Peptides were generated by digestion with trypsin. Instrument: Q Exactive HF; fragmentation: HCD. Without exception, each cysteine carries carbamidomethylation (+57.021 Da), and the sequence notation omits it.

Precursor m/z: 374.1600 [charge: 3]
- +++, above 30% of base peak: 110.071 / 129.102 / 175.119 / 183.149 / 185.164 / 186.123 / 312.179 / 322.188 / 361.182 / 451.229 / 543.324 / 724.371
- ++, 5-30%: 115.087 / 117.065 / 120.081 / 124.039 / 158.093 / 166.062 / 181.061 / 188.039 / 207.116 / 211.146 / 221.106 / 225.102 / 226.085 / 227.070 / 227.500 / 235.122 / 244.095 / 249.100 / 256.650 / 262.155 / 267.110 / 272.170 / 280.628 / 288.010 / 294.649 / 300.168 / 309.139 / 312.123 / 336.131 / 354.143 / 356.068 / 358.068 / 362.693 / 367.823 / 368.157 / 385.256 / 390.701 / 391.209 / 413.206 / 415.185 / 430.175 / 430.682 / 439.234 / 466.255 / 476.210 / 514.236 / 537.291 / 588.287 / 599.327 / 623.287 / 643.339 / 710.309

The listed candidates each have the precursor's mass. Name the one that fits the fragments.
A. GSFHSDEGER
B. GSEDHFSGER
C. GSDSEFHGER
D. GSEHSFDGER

The answer is GSEHSFDGER, option D.

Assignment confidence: 95%
Lower-ranked matches: QDQCHEFR picked at isotope +1 (prob. 5%)
Interpreted peaks (first sequence):
| m/z | ion |
|---|---|
| 110.071 | Imm-H |
| 117.065 | a2 |
| 120.081 | Imm-F |
| 158.093 | y1-NH3 |
| 175.119 | y1 |
| 336.131 | int(SEH-H2O) |
| 354.143 | int(SEH) |
| 361.182 | y3 |
| 368.157 | parent-H2O^3 |
| 415.185 | y7-H2O^2 |
| 476.210 | y4 |
| 710.309 | y6 |